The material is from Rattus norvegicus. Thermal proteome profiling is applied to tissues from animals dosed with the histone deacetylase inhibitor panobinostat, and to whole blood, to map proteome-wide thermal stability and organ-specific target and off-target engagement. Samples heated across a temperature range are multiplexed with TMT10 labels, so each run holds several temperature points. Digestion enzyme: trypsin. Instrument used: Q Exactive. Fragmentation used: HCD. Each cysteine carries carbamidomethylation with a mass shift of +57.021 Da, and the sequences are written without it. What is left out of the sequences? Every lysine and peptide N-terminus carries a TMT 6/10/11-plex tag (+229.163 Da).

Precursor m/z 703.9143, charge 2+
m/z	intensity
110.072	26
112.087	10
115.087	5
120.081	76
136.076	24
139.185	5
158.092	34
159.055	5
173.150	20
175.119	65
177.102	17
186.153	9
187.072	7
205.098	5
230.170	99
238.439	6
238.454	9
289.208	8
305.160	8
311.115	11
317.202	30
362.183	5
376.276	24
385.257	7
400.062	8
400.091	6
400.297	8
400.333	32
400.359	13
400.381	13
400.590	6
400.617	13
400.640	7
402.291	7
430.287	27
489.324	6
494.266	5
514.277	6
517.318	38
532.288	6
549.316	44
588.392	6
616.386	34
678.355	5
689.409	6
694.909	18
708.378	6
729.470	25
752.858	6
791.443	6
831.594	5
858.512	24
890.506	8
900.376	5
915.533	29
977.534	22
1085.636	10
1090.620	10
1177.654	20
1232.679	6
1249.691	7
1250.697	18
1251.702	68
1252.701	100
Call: SLSVLEGLGFR [secure, 99%]
Modified residues: only the fixed ones; Monoisotopic mass: 1405.8132 Da; Error: +0.6 ppm; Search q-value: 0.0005; Measured neutral mass: 1405.814 Da; Residues whose order the peaks leave open: L8-G9
Peak assignments:
- whole tag, 230.17
- Imm-F, 120.08
- y1, 175.12
- y5, 549.32
- b3, 517.32
- b4, 616.39
- y1-NH3, 158.09
- b1, 317.20
- b7, 915.53
- b2, 430.29
- b5, 729.47
- b6, 858.51
- y9, 977.53
- parent-H2O^2, 694.91
- internal GF-CO, 177.10
- b9, 1085.64
- Imm-R-NH3, 112.09
- y10, 1090.62
- y2-NH3, 305.16
- y8, 890.51
- a1, 289.21
- a2, 402.29
- internal EG, 187.07
- a4, 588.39
- y5-NH3, 532.29
- y7, 791.44
- a3, 489.32
- y6, 678.36
- y3-NH3, 362.18
- internal GF, 205.10